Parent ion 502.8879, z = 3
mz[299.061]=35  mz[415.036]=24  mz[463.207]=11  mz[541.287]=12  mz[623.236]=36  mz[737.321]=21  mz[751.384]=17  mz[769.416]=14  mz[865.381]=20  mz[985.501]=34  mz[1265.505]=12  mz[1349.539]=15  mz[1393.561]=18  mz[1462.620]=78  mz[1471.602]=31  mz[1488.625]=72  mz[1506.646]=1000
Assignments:
1265.505  y11
1393.561  y12 +Q
1506.646  precursor
Sequence: LQQYTQATESSGR and a calcium ion in place of two protons (+37.947 Da), position not fixed by the fragments
Match confidence: low, 40%
Other possibilities: none in contention

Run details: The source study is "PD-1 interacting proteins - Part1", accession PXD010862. Sample: Mus musculus. Sample details: material: CD4+ effector T cells; extract: Strep-Tactin affinity purification of PD-1 complexes. Proteins were digested with trypsin. The instrument was Orbitrap Fusion Lumos. The peak lists were processed by MaxQuant, which moves fragments of known charge to their 1+ m/z.